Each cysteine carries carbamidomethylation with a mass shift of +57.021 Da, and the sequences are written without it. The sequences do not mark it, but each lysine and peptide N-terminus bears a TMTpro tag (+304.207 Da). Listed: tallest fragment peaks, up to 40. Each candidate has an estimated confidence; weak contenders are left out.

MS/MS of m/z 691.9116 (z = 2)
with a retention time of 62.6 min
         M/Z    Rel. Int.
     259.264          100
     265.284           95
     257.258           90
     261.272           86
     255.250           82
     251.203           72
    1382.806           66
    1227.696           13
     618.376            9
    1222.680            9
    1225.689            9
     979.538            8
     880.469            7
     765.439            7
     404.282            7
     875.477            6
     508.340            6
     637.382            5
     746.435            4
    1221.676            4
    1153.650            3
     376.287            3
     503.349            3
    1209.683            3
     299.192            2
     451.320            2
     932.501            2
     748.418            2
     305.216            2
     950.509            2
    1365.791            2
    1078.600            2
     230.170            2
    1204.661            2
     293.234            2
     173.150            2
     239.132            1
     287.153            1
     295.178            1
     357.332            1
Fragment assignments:
whole tag	305.216
a(1)	376.287
b(1)	404.282
y(1)	451.320
b(2)	503.349
y(2)	508.340
b(3)	618.376
y(3)	637.382
b(4)	746.435
y(4)-NH3	748.418
y(4)	765.439
b(5)	875.477
y(5)	880.469
b(6)	932.501
y(6)	979.538
precursor	1382.806
Proposed peptides:
1) VVDQEGK	0.90
Modified residues: only the fixed ones
Calculated mass: 1381.8062 Da
Precursor mass error: +1.8 ppm
Intensity explained: 19%
Backbone bonds with an ion: 6 of 6
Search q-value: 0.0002

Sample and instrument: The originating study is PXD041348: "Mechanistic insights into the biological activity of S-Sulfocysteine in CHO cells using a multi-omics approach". Sample species: Cricetulus griseus. Protein digestion was performed with trypsin. MS/MS acquired on timsTOF Pro.